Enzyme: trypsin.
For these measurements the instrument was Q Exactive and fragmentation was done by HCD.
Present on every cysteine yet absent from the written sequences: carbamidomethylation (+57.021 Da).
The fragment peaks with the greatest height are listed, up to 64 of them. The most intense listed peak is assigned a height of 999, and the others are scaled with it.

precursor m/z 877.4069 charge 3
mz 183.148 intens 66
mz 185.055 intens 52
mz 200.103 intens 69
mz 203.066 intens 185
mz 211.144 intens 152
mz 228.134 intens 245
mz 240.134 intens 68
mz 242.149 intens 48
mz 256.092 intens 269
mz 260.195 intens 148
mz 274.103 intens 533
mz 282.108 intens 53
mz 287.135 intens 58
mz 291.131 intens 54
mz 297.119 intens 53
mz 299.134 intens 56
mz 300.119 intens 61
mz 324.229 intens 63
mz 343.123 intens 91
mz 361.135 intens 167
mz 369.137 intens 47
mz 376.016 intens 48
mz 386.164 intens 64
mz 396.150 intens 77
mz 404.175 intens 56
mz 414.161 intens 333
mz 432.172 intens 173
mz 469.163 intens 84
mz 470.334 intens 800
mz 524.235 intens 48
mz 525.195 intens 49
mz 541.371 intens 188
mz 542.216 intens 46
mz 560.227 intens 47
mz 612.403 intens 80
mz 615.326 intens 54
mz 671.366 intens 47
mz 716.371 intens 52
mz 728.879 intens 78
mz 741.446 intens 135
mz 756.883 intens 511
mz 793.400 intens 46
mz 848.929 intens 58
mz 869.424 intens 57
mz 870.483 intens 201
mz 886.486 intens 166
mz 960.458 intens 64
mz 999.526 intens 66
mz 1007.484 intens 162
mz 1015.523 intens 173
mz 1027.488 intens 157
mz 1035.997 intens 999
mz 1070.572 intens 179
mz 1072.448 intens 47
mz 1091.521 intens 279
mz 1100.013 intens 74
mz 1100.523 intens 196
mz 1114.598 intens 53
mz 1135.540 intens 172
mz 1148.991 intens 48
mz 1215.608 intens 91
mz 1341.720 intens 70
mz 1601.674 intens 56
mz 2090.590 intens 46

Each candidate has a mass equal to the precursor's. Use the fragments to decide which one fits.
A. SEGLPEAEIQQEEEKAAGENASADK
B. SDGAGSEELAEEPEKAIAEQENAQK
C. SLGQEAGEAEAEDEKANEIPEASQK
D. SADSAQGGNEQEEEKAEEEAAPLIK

The answer is SADSAQGGNEQEEEKAEEEAAPLIK, option D.

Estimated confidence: 95%
Assignments:
mz,ion
260.195,y2
470.334,y4
541.371,y5
612.403,y6
741.446,y7
870.483,y8
999.526,y9
1070.572,y10
728.879,y13^2+
793.400,y14^2+
1007.484,y18^2+
1035.997,y19^2+
1100.013,y20^2+
1135.540,y21^2+
274.103,b3
361.135,b4
432.172,b5
560.227,b6
848.929,y15-NH3^2+
1027.488,y19-NH3^2+
1091.521,y20-NH3^2+
256.092,b3-H2O
343.123,b4-H2O
414.161,b5-H2O
542.216,b6-H2O
404.175,a5
183.148,internal PL-CO
185.055,internal DS-H2O
200.103,internal AQ
203.066,internal DS
211.144,internal PL
240.134,internal AAP
287.135,internal SAQ
324.229,internal PLI